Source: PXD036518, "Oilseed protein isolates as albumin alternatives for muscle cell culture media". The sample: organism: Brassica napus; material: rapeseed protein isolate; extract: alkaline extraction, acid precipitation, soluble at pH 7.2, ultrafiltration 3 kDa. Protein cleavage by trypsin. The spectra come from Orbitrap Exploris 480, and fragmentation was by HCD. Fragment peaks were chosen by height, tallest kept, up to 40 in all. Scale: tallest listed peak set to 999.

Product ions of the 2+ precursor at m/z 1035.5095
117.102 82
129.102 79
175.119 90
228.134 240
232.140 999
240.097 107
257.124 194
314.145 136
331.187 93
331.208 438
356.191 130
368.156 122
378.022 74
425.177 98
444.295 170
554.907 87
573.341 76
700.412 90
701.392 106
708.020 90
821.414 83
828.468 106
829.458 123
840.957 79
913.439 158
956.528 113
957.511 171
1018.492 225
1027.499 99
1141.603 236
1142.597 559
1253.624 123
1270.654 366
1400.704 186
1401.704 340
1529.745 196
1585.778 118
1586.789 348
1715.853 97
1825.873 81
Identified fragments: y1 at 175.119, b2 at 228.134, y2 at 232.140, QQ internal at 257.124, QQG internal at 314.145, y3 at 331.208, b3 at 356.191, y4 at 444.295, y5 at 573.341, y6 at 701.392, y7 at 829.458, y16-NH3++ at 913.439, y8 at 957.511, y10 at 1142.597, y11-NH3 at 1253.624, y11 at 1270.654, y12 at 1401.704, y13 at 1529.745, y14 at 1586.789, y16-NH3 at 1825.873
Top candidate: VQQQGQMQGQQQQQ[Deamidated]IVGR
Estimated confidence: 65%
Lower-ranked matches: VQQQGQMQGQQ[Deamidated]QQQIVGR, 10%; VQQQGQMQGQQQ[Deamidated]QQIVGR, 10%; VQQQGQMQGQ[Deamidated]QQQQIVGR, 5%
Protein's organism: Brassica napus
Observed mass: 2069.004 Da